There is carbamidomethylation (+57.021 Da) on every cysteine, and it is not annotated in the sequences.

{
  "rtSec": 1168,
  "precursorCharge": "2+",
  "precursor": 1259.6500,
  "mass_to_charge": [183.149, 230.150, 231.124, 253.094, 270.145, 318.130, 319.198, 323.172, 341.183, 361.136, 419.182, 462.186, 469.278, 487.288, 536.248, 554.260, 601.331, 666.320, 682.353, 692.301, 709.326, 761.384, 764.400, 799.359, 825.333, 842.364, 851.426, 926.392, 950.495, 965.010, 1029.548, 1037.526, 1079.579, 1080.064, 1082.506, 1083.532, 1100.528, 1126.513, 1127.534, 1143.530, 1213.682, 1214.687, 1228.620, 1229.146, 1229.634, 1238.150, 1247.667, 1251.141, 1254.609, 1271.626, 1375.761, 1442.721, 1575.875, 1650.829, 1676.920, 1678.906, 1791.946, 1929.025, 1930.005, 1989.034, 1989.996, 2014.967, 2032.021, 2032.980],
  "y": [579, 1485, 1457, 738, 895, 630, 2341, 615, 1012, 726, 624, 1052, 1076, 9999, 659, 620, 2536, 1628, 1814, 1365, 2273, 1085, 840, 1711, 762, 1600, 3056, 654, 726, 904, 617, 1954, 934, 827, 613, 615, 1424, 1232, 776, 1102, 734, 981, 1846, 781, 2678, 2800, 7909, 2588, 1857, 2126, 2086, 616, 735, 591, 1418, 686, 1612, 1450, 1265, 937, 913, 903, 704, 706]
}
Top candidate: [Carbamyl]-TSETKHDTSLKPISVSYNPATAK [0.90]
Mods: carbamylation on the N-terminus; Precursor error: +5.7 ppm; Intensity explained: 63%; Bonds covered: 15 of 22; Source protein: Carbonic anhydrase 1 (CA1, P00915)
Assignments:
| m/z | ion |
|---|---|
| 487.29 | y5 |
| 1247.67 | y12 |
| 851.43 | y8 |
| 1251.14 | p-17^2+ |
| 601.33 | y6 |
| 319.20 | y3 |
| 709.33 | b6-18 |
| 1271.63 | b11 |
| 1375.76 | y13 |
| 1037.53 | y10 |
| 1791.95 | y17 |
| 842.36 | b7 |
| 230.15 | int. TK |
| 1929.03 | y18 |
| 1676.92 | y16 |
| 1126.51 | b10-17 |
| 1143.53 | b10 |
| 469.28 | y5-18 |
| 462.19 | b4 |
| 341.18 | int. PATA |
| 1079.58 | y20^2+ |
| 965.01 | y18^2+ |
| 2014.97 | b18-17 |
| 270.15 | int. PAT |
| 764.40 | y7 |
| 825.33 | b7-17 |
| 253.09 | int. HD |
| 1575.88 | y15 |
| 950.50 | y9 |
| 361.14 | b3 |
| 926.39 | b8-17 |
| 318.13 | int. SET |
| 1650.83 | b15-17 |

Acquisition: The sample was sourced from Homo sapiens. Experimental condition: material: lung tissue; clinical group: adjacent non-tumor lung; method: label-free LC-MS/MS, Q Exactive, basic reversed-phase fractionation; fraction: bRPLC fraction 06. Enzyme: trypsin. Precursor fragmentation: HCD.